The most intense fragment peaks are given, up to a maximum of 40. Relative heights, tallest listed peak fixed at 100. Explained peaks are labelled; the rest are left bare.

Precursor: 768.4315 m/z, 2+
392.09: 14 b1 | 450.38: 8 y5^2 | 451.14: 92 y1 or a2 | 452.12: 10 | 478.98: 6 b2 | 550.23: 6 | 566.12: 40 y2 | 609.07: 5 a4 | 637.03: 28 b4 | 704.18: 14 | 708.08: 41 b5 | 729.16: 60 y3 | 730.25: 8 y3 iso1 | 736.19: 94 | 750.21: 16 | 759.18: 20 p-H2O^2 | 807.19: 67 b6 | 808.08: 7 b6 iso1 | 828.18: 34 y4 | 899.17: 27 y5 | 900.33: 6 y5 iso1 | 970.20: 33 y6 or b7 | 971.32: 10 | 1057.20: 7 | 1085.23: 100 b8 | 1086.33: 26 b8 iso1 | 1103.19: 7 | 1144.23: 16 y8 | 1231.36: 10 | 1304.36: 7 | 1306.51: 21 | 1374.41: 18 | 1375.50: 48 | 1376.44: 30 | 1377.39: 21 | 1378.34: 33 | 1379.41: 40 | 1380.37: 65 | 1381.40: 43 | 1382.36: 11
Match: [TMTpro]-SSSAAVYDK[TMTpro] (secure)
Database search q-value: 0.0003; Residues whose order the peaks leave open: S3-A4

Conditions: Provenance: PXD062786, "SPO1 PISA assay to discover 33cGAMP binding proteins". In terms of species, the sample is from Bacillus phage SPO1. The study asks which proteins in Bacillus phage SPO1-infected cell lysate bind the bacterial immune signal 3′3′-cGAMP, as part of discovering the anti-CBASS protein Acb4. Lysates were incubated with buffer, 3′3′-cGAMP or 3′3′-cGG, heated across a temperature gradient, and the soluble proteins were compared by TMT-multiplexed proteome integral solubility alteration (PISA) proteomics. Sample conditions: material: phage-infected cell lysate; extract: soluble protein after heat treatment (PISA); multiplexed conditions: buffer control, 3′3′-cGAMP 200 µM, 3′3′-cGG 200 µM; heat gradient 48–58 °C. Digested with trypsin. Spectra were acquired by CID fragmentation; the instrument was Orbitrap Eclipse. Fragment tolerance: 0.5 m/z.